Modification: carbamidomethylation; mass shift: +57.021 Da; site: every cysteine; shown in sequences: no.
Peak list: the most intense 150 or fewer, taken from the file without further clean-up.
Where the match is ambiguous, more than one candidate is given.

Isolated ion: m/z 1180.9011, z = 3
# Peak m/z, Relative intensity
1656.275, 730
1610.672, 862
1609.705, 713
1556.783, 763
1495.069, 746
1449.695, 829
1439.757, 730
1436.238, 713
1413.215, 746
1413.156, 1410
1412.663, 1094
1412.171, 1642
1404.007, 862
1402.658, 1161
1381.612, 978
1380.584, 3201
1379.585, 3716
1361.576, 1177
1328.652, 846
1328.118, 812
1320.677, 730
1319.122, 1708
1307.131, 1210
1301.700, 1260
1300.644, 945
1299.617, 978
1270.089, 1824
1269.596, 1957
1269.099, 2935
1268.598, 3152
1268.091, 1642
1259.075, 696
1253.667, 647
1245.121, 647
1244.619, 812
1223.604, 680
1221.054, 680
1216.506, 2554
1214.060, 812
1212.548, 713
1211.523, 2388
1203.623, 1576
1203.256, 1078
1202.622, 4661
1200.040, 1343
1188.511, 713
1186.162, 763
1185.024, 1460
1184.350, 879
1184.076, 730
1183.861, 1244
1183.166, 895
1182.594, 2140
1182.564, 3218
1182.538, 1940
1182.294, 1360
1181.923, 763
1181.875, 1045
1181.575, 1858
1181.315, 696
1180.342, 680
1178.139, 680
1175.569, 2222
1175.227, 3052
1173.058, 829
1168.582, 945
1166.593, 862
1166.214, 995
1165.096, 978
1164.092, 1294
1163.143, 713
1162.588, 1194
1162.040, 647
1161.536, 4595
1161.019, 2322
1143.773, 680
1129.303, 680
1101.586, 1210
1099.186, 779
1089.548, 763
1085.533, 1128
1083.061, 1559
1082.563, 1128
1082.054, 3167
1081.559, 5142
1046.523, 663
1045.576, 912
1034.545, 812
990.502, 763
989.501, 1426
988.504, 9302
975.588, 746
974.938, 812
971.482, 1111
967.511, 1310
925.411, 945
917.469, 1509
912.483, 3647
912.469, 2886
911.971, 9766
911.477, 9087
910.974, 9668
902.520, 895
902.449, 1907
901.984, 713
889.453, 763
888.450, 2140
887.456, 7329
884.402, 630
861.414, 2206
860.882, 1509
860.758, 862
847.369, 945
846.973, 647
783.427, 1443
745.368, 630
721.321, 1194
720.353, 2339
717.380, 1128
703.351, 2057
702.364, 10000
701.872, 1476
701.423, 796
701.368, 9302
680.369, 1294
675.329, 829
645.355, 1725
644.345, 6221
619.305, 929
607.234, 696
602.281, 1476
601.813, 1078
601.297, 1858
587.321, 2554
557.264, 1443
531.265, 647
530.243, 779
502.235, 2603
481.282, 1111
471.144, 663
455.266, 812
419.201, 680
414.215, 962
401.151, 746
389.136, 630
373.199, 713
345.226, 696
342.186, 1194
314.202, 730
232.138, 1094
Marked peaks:
y2+	232.138
internal PMI	342.186
y3+	345.226
b6+	557.264
y5+	587.321
y11++	601.813
internal PGTYTV	619.305
y6+	644.345
y7+	701.368
y8+	887.456
y17-NH3++	902.449
y17++	910.974
y17++ isotope	911.477
y17++ 2nd isotope	911.971
y17++ 3rd isotope	912.469
y18++	967.511
y9-NH3+	971.482
y9+	988.504
y9+ isotope	989.501
y9+ 2nd isotope	990.502
y20++	1081.559
y20++ isotope	1082.054
y20++ 2nd isotope	1082.563
y20++ 3rd isotope	1083.061
y10+	1101.586
p-NH3+++	1175.227
p-NH3+++ isotope	1175.569
y11+	1202.622
y11+ isotope	1203.623
b11+	1216.506
y22++	1244.619
y22++ isotope	1245.121
y23-NH3++	1300.644
y12+	1301.700
b12-H2O+	1361.576
b12+	1379.585
b12+ isotope	1380.584
y25-NH3++	1402.658
Proposed peptide: DLGDGVYGFEYYPMIPGTYTVTITWGGQNIGR [strong]
Chemical formula: C163H234N38O49S | Monoisotopic mass: 3539.6708 Da | Precursor error: +3.0 ppm | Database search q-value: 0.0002 | Order not shown by the fragments: D1-V6, Y7-E10, P13-M14, P16-T20, Q28-N29, G31-R32

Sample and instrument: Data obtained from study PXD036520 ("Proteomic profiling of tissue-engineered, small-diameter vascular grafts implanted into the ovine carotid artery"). Species of origin: Ovis aries. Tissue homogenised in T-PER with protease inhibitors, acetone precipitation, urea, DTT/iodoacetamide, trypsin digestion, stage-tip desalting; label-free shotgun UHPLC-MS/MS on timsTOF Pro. Protease for the digest: trypsin. MS instrument: timsTOF Pro.